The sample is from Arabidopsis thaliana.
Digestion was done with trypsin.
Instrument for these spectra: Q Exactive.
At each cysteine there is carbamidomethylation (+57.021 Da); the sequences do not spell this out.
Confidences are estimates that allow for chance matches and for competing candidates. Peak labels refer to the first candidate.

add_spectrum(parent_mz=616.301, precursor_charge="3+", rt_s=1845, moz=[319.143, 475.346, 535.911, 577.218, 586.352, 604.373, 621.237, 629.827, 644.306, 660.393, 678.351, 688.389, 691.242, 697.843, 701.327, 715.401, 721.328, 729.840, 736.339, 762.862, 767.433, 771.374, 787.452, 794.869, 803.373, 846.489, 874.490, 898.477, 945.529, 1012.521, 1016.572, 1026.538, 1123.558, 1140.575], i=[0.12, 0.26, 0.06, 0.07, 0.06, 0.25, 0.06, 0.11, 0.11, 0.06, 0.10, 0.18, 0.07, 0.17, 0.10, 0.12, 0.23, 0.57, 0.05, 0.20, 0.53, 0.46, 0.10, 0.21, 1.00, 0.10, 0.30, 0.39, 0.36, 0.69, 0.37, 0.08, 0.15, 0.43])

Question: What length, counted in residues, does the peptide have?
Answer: It has 16 residues.

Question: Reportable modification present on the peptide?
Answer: Yes. To report: oxidation on M7.

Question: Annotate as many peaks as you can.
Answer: 319.143 internal FGN | 586.352 y5-18 | 604.373 y5 | 644.306 y10(2+) | 697.843 y12-64(2+) | 701.327 y11(2+) | 721.328 y12-17(2+) | 729.840 y12(2+) | 767.433 y6 | 771.374 y13-64(2+) | 794.869 y13-17(2+) | 803.373 y13(2+) | 898.477 y7 | 1012.521 y8 | 1123.558 y9-17 | 1140.575 y9

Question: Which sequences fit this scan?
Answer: AGIFGNM[+15.9949]QNMYETVKK
Est. probability: 0.99
Other candidates: none

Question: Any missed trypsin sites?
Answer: 1 in total, after K15.

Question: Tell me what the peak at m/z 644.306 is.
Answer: The m/z 644.306 peak is y10(2+), meaning the last 10 residues (MQNMYETVKK), charge 2+.

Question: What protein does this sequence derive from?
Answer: Nucleoid-associated protein At2g24020, chloroplastic (STIC2, O82230), residues 69 to 84.